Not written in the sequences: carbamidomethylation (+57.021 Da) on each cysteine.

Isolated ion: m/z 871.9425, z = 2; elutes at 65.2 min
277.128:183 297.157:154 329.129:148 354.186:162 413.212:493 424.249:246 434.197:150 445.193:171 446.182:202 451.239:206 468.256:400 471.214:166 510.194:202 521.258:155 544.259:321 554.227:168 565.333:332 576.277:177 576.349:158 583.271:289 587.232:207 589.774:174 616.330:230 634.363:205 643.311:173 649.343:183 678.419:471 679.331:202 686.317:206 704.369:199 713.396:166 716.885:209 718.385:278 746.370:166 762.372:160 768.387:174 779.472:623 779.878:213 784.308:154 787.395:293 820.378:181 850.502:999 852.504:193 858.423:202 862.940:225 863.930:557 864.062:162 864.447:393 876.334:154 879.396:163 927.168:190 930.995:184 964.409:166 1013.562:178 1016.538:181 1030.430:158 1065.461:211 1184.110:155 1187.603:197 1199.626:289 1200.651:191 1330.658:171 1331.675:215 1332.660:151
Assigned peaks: 565.33 y5 | 678.42 y6 | 779.47 y7 | 850.50 y8 | 1013.56 y9 | 1199.63 y11 | 1330.66 y12 | 413.21 b4 | 544.26 b5 | 964.41 b9 | 1065.46 b10 | 583.27 b6-H2O | 862.94 prec-H2O²⁺
Proposed peptides:
- LGNQMGEYATLYALAK, strong, 90%
Mods: none | Formula: C78H123N19O24S | Calculated mass: 1741.8709 Da | Bond coverage: 7 of 15 | Protein match: Galactoside alpha-(1,2)-fucosyltransferase 2 (FUT2, Q10981) | Residues: 72-87

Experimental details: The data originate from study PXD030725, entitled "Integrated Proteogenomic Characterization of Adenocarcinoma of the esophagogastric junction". Species of origin: Homo sapiens. Conditions of this sample: material: esophagogastric junction tissue. Enzyme: trypsin. Instrument | autoflex.